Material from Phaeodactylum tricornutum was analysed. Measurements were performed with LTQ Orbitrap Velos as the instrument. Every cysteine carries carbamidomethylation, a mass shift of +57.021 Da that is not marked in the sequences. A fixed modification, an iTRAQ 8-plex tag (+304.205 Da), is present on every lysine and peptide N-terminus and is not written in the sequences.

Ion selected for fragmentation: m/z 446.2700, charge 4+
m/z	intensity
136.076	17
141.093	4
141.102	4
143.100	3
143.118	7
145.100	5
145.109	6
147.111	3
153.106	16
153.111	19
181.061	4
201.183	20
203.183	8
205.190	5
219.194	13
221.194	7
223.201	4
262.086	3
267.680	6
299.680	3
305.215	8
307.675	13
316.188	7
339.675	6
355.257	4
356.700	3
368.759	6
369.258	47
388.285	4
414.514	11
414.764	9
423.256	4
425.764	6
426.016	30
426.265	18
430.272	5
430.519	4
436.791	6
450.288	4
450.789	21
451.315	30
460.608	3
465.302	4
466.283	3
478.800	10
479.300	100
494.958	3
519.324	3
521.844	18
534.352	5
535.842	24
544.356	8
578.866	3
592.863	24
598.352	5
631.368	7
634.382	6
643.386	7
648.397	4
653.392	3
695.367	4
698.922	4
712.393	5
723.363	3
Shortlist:
  KYGINM[+15.9949]K	99%
PTMs: oxidation on M6
Calculated mass: 1781.0638 Da
Share of listed intensity explained: 48%
Observed mass: 1781.051 Da
Order not shown by the fragments: none
Marked peaks:
136.08  immonium Y
262.09  int. NM[+15.9949]
267.68  y2-CH4SO^2+
299.68  y2^2+
305.22  intact tag
356.70  y3^2+
369.26  b1^2+
430.27  precursor-CH4SO^4+
430.52  precursor-CH4SO^4+ isotope
450.79  b2^2+
451.32  y1
479.30  b3^2+
534.35  y2-CH4SO
535.84  b4^2+
592.86  b5^2+
598.35  y2
648.40  y3-CH4SO
695.37  y3-NH3
712.39  y3